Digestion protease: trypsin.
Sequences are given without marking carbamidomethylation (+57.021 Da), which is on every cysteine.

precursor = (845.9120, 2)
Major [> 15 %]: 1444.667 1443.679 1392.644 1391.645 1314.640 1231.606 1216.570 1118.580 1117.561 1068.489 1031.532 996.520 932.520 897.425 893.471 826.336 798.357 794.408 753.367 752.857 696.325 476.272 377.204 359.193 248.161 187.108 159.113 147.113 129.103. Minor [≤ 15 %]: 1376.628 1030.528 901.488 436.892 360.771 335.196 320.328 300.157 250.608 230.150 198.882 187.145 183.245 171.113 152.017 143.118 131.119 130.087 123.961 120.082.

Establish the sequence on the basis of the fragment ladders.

Neutral mass 1689.809 Da (precursor m/z 845.9120, 2+).

y series (read from the C-terminus; start 19.018, water plus a proton):
y1 147.113: +128.095 = K
y2 248.161: +101.048 = T
y3 377.204: +129.043 = E
y4 476.272: +99.068 = V
y? 794.408: +318.136 = residues not identified by this step
y? 893.471: +99.063 = V
y? 1030.528: +137.057 = H
y? 1117.561: +87.033 = S
y? 1231.606: +114.045 = N
y? 1391.645: +160.039 = C(+57.02)
Interval from the last y ion to the full peptide (MH+): 299.17 = possibly L/I + W (order not shown)

b series, read from the N-terminus, starting from a proton (1.007):
b2 187.108: +186.101 = possibly S + V (order not shown)
b? 798.357: +611.249 = residues not identified by this step
b? 897.425: +99.068 = V
b? 1068.489: +171.064 = possibly G + N (order not shown)
b? 1314.640: +246.151 = possibly F + V (order not shown)
b? 1443.679: +129.039 = E
From the final b ion to the whole peptide (MH+ minus water): 229.13 = possibly K + T (order not shown)

From b 187.108, y 1391.645 and the neutral mass: 113.07 = L/I
From b 1068.489, y 476.272 and the neutral mass: 147.06 = F

Combined: <186.101>LCNSHV<171.064>FVETK. These steps give only the mass of each gap. Any L could be I.

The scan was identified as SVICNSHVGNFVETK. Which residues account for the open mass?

186.101: SV, 186.100 by calculation
171.064: GN, 171.064 by calculation
Peptide mass: 1689.814 Da (calculated).

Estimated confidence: 99%
Fragment matches: [(147.11, "y1"), (248.16, "y2"), (377.20, "y3"), (476.27, "y4"), (794.41, "y7"), (893.47, "y8"), (1030.53, "y9"), (1117.56, "y10"), (1231.61, "y11"), (1391.65, "y12"), (696.33, "y12 2+"), (752.86, "y13 2+"), (187.11, "b2"), (798.36, "b7"), (897.43, "b8"), (1068.49, "b10"), (1314.64, "b12"), (1443.68, "b13"), (129.10, "y1-H2O"), (130.09, "y1-NH3"), (230.15, "y2-H2O"), (359.19, "y3-H2O"), (159.11, "a2"), (120.08, "Imm-F"), (1031.53, "y9 13C"), (1392.64, "y12 13C")]